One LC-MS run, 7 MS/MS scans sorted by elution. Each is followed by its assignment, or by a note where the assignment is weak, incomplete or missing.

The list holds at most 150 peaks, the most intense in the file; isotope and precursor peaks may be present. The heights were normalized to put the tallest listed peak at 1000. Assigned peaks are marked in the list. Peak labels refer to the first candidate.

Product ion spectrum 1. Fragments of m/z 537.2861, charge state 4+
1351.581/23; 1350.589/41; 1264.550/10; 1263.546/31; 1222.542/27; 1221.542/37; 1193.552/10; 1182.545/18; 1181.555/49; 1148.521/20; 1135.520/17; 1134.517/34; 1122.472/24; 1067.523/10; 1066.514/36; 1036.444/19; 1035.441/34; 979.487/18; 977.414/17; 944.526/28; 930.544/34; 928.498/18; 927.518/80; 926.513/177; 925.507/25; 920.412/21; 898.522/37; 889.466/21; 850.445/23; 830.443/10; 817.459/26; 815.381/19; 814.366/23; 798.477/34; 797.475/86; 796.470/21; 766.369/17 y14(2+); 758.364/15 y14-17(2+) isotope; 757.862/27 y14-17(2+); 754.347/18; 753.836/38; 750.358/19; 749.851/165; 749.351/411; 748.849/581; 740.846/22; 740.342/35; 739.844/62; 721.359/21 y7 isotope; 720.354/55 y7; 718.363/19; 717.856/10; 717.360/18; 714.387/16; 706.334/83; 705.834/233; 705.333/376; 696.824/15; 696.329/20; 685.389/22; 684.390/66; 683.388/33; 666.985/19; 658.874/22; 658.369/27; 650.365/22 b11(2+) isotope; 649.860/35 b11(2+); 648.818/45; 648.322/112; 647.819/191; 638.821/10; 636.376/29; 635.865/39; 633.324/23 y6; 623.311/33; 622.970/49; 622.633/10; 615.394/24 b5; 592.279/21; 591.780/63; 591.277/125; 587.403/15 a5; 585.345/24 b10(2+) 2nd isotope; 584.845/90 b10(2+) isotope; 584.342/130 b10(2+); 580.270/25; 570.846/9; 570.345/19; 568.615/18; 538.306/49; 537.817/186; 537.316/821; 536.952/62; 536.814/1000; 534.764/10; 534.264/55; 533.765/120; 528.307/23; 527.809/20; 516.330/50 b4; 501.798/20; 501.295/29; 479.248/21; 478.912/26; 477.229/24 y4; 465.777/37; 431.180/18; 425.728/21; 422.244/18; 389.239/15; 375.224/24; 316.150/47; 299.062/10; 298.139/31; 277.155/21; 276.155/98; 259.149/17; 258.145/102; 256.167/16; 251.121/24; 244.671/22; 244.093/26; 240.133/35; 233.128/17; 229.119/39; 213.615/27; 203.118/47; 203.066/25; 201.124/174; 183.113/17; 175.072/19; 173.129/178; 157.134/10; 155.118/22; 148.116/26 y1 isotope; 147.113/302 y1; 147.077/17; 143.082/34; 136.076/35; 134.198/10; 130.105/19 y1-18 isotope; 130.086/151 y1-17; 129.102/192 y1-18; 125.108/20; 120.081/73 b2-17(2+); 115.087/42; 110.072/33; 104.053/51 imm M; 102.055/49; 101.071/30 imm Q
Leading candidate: VRIFVPARNNMQSGVN(deam)NTK
Conf.: 55%
Other candidates: VRIFVPARNNMQSGVNN(deam)TK (35%)
Localization is not certain.
From protein: NADH dehydrogenase [ubiquinone] iron-sulfur protein 4, mitochondrial (Ndufs4, Q9CXZ1)

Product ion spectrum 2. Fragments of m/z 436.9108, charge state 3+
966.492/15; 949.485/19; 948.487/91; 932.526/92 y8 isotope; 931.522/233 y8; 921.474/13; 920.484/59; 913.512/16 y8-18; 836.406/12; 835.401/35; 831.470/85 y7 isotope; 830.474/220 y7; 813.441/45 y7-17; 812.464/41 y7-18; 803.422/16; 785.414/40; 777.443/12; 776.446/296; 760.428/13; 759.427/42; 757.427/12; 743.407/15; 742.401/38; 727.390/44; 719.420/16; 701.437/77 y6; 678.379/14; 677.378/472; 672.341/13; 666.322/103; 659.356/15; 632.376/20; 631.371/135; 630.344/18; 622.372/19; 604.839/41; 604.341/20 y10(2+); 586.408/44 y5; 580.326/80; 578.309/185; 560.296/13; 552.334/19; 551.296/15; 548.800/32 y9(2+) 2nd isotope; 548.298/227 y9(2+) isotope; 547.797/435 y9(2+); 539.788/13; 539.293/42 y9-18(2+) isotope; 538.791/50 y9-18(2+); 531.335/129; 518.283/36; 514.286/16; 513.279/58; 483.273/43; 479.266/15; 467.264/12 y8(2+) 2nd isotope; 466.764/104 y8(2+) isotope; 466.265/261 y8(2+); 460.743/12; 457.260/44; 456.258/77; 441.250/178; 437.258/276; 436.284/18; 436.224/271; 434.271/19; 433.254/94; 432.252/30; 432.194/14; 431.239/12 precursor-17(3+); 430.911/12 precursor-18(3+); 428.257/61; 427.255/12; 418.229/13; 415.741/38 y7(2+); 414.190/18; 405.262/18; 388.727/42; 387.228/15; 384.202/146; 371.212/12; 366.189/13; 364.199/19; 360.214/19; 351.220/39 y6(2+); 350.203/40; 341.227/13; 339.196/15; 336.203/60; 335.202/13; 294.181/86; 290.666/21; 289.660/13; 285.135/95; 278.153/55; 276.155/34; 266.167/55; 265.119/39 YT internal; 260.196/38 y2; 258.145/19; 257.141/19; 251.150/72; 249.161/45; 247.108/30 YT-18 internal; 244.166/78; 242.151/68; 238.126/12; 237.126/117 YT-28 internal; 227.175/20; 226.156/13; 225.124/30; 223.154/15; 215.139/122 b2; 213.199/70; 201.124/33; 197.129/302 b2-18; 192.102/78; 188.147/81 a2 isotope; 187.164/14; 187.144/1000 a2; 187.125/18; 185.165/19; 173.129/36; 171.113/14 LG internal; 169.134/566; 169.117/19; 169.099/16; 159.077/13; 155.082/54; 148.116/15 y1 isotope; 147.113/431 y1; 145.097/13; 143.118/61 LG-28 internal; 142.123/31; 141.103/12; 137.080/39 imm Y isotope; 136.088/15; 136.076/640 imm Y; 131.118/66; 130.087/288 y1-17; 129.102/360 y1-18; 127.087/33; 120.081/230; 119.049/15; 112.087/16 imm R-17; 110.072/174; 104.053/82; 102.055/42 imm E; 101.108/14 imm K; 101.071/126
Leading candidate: TLYTEDRLGLK
Conf.: 99%
Modified residues: none | Calculated mass: 1307.7085 Da | From protein: Palmitoyl-protein thioesterase 1 (Ppt1, O88531) | Termini: one end was not made by the enzyme

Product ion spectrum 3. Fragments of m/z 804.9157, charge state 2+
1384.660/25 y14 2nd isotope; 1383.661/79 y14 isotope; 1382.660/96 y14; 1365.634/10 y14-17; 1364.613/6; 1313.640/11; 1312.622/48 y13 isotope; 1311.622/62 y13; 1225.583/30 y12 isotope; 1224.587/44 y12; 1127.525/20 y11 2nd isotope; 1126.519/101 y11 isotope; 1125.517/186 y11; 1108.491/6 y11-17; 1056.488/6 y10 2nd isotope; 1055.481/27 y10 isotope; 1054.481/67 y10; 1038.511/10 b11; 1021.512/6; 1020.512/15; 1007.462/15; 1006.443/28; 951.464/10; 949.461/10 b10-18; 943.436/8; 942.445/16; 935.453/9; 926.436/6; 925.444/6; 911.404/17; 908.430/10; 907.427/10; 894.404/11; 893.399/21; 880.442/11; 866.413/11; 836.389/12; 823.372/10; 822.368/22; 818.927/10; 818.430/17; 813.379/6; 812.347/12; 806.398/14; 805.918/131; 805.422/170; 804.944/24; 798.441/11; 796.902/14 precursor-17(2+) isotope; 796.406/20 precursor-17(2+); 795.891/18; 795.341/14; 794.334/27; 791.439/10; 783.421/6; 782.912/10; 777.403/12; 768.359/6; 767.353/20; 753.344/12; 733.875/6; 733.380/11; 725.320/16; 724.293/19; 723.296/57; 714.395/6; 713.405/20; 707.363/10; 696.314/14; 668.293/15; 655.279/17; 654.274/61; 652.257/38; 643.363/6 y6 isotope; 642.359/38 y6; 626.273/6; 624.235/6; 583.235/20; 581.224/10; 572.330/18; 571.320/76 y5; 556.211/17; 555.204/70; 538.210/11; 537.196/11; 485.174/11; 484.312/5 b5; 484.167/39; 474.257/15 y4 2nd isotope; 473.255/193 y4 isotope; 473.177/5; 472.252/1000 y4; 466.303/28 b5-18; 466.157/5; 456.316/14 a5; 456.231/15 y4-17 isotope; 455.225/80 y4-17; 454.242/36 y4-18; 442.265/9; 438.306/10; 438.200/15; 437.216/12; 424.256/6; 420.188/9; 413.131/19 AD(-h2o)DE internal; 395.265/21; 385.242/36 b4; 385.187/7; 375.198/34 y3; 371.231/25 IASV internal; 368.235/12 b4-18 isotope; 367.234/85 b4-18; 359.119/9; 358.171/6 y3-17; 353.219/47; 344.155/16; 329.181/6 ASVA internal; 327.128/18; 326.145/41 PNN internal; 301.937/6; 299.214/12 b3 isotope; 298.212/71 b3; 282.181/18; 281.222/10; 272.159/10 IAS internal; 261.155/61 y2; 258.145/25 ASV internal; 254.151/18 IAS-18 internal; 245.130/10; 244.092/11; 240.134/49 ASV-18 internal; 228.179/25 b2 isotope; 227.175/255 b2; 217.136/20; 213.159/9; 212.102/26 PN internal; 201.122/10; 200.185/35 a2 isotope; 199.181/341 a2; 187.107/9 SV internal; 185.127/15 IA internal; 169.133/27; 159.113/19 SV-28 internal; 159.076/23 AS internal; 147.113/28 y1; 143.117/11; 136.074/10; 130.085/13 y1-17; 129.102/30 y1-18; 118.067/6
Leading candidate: LIASVAD(-h2o)DEAAVPNNK
Conf.: 40%
Other candidates: LIASVADD(-h2o)EAAVPNNK (40%); LIASVADDE(-h2o)AAVPNNK (10%)
Localization is not certain.
From protein: L-lactate dehydrogenase B chain (Ldhb, P16125)

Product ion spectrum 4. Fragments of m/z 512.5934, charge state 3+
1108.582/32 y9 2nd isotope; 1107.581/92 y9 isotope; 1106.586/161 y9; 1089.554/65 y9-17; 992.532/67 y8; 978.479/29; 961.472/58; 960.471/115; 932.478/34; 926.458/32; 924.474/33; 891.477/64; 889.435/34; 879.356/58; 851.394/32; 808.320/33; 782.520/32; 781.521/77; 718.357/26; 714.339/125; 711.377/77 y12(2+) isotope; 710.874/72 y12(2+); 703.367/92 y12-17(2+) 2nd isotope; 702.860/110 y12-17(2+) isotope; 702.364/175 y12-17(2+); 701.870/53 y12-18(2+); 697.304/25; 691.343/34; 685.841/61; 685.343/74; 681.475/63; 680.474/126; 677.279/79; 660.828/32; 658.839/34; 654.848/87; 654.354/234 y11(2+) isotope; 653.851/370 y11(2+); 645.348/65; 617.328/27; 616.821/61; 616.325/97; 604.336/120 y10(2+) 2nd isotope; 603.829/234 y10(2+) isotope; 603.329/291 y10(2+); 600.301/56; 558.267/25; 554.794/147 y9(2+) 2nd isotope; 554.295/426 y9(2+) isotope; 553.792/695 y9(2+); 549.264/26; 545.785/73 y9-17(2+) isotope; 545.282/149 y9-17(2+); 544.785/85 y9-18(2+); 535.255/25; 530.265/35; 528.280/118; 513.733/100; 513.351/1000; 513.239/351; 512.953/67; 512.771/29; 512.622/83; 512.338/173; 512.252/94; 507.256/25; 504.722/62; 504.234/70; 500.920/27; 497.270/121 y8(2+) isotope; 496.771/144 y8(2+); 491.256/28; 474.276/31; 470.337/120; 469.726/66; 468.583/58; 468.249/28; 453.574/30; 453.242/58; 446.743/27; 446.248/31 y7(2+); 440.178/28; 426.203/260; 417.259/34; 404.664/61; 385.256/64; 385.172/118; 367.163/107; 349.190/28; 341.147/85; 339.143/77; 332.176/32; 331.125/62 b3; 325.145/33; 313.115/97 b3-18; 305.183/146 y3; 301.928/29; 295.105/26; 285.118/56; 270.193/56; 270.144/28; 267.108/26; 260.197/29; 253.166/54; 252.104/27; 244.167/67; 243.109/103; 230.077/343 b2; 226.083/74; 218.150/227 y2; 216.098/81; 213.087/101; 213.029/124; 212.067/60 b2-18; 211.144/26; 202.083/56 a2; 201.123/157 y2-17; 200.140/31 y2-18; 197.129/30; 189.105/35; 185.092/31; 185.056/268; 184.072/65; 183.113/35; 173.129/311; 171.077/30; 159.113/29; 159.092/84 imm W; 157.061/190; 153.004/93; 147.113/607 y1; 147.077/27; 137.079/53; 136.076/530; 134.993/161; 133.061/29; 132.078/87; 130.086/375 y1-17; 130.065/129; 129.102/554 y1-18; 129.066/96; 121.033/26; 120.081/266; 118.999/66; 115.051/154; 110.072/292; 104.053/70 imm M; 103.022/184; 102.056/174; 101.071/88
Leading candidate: N(deam)NTVNTMRLWSAK
Conf.: 65%
Other candidates: NN(deam)TVNTMRLWSAK (35%)
Localization is not certain.
From protein: Glycogen phosphorylase, brain form (Pygb, Q8CI94)

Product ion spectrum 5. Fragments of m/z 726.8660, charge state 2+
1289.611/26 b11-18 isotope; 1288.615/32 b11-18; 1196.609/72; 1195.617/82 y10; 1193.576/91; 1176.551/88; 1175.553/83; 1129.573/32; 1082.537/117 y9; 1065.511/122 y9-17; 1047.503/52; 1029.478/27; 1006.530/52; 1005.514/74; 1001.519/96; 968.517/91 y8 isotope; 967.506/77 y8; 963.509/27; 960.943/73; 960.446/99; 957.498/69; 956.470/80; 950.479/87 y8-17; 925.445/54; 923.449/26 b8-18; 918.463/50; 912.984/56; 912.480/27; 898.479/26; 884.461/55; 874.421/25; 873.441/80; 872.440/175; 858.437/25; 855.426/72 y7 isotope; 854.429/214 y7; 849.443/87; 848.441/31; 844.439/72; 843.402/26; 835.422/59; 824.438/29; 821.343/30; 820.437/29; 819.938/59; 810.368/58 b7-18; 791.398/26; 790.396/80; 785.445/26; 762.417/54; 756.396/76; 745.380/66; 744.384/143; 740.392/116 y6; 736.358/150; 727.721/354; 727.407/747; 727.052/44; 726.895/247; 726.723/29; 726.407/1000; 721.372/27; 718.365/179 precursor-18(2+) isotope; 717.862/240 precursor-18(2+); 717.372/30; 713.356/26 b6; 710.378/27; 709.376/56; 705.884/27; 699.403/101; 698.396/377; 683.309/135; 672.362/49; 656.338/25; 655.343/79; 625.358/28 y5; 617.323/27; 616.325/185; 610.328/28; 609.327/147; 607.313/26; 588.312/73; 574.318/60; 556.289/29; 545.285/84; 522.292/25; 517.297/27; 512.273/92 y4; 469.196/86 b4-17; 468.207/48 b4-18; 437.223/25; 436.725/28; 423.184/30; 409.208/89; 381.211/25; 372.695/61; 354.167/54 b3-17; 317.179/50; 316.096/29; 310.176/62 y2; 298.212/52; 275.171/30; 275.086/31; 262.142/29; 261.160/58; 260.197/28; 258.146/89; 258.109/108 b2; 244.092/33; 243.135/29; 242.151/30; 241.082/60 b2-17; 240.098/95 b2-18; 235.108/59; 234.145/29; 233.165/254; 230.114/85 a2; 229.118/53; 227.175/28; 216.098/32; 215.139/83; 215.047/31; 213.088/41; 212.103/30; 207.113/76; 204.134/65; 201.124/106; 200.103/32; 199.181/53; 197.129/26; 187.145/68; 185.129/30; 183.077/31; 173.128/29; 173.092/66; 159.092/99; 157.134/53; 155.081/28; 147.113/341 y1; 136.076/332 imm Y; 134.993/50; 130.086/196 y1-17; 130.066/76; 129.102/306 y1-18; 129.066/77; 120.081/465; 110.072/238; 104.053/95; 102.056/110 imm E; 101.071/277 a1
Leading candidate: QELDINN(deam)ITTYK
Conf.: 90%
Other candidates: QELDIN(deam)NITTYK (5%)
Localization is not certain.
Modified residues: deamidation on N7 | Calculated mass: 1451.7144 Da | From protein: Calbindin (Calb1, P12658)

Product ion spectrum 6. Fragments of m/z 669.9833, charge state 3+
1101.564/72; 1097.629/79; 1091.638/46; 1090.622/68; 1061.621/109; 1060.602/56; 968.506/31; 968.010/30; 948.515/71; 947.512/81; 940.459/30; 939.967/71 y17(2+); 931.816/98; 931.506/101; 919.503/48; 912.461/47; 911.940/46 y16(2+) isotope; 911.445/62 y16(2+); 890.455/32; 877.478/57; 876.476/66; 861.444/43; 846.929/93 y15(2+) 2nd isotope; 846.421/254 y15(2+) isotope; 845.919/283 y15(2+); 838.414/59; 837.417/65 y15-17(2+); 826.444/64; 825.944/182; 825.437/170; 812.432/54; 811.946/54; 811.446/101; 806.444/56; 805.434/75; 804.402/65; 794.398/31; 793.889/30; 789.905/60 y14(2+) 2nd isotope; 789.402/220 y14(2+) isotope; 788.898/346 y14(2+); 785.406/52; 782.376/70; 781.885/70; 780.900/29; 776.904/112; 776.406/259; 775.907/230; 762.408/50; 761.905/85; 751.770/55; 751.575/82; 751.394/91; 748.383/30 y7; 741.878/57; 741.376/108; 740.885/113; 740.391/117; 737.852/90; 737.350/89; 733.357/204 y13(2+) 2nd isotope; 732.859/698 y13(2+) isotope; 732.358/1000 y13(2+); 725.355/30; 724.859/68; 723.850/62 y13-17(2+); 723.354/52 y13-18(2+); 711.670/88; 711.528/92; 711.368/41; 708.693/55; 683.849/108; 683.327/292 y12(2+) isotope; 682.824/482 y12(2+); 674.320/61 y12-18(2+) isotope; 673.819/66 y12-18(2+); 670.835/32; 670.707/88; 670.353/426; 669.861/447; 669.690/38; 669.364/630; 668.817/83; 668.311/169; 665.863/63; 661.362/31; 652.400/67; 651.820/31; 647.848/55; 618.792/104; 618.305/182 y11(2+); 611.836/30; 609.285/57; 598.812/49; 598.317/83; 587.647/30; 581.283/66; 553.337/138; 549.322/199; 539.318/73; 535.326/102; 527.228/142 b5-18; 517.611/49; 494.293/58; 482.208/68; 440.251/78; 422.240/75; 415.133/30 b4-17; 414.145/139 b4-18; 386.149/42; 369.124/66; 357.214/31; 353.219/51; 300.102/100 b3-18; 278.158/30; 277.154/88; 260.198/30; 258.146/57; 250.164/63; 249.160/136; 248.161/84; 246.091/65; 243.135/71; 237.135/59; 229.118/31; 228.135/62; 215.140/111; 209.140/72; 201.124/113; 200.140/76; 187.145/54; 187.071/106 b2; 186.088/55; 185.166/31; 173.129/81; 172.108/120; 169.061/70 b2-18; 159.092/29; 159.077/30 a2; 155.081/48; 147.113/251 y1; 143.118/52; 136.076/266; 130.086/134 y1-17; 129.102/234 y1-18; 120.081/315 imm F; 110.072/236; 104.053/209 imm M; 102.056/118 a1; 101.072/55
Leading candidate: EGMNIVEAMERFGSRN(-nh3)GK
Conf.: 35%

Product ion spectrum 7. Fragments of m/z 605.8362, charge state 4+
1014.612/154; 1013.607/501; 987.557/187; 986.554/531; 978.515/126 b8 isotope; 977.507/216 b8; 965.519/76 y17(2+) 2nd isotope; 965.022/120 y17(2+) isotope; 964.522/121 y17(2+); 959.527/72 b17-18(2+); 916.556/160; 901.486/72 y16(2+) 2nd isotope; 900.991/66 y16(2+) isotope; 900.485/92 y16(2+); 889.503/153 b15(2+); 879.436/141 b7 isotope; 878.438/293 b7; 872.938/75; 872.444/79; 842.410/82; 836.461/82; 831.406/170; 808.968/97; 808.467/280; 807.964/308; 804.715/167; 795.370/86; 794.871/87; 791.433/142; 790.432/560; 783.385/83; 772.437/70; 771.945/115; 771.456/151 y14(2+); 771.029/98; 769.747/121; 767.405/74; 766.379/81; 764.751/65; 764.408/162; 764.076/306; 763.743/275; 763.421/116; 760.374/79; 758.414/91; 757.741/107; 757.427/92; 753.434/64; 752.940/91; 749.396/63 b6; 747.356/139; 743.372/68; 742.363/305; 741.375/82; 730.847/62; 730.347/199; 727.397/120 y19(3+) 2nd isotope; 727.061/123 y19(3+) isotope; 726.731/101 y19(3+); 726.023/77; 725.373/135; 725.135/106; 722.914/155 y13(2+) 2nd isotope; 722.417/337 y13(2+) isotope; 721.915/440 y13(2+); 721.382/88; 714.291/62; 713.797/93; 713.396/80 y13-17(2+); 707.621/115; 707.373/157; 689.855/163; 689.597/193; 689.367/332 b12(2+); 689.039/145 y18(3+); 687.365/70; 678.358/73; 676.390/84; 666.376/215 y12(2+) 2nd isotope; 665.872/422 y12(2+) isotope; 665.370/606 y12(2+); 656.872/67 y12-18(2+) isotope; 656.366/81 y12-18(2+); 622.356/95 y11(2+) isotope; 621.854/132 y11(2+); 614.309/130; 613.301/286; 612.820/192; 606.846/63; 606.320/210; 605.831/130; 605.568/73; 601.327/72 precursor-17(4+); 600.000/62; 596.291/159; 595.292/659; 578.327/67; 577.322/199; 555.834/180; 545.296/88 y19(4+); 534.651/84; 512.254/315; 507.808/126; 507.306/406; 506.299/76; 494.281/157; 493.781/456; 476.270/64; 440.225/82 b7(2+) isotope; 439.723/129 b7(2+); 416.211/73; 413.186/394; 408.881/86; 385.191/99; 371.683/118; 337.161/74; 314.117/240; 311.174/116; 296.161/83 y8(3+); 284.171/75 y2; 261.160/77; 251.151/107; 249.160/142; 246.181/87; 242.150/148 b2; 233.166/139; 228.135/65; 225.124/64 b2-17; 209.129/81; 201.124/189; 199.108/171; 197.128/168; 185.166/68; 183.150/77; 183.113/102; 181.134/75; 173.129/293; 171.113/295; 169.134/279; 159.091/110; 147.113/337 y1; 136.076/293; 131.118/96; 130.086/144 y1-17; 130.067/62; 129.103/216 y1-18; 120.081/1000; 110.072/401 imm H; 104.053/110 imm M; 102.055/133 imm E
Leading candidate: IQIHQEEVLSSLRIMSALSHK as its M+1 isotope
Conf.: 99%
Modified residues: none | Calculated mass: 2418.3053 Da | From protein: Nesprin-1 (Syne1, Q6ZWR6)

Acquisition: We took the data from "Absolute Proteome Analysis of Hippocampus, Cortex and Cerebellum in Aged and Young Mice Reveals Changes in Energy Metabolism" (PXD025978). Source species: Mus musculus. Label-free total protein approach proteomics comparing young (1 month) and aged (22 month) mouse brains. Hippocampus, frontal cortex and cerebellum from five animals per age group were analysed to assess age-related changes in energy metabolism and neurotransmission proteins. The sample: strain: C57BL/10J; extract: SDS lysate, MED FASP LysC and trypsin digest. Protein cleavage by trypsin. Mass spectrometer Q Exactive HF, fragmentation HCD.